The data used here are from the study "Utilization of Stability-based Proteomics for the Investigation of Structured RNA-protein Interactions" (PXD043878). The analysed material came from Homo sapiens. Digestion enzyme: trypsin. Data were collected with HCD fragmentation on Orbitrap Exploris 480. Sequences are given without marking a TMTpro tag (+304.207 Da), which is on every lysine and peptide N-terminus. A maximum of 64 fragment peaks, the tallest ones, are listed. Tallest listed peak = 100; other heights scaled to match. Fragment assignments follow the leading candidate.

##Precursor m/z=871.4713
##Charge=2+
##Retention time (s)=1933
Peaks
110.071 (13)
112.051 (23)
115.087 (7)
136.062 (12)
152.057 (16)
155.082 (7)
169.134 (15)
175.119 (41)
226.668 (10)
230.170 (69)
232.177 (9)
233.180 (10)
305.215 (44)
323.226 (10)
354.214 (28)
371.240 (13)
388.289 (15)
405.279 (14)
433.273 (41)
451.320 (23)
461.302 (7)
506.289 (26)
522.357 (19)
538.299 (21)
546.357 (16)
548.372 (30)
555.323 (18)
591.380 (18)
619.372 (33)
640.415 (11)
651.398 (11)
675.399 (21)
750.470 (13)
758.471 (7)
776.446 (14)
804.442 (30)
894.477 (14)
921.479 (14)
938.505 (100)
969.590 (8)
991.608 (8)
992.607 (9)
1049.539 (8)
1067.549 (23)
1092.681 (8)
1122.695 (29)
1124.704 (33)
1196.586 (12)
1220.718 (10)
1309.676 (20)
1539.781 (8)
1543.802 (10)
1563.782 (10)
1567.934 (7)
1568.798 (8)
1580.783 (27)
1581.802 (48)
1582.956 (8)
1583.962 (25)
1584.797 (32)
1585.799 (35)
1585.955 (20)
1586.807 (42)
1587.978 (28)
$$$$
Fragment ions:
y1 +R	175.119
y3 +PV	371.240
y5 +PS	555.323
y10	938.505
y11 +E	1067.549
y12 +E	1196.586
y13 +L	1309.676
b1 +Q	433.273
b2 +L	546.357
b3 +E	675.399
b4 +E	804.442
y3-NH3	354.214
y5-NH3	538.299
y10-NH3	921.479
y11-H2O	1049.539
a1	405.279
a4	776.446
cleaved tag	305.215
Call: QLEEPGAGTPSPVR
P(correct): 99%
PTMs: only the fixed ones | Formula: C69[13C]7H125N19[15N]2O25 | Theoretical neutral mass: 1740.9331 Da | Precursor error: -2.9 ppm | Intensity explained: 36% | Stretches of unproven order: P5-T9, P10-S11, P12-V13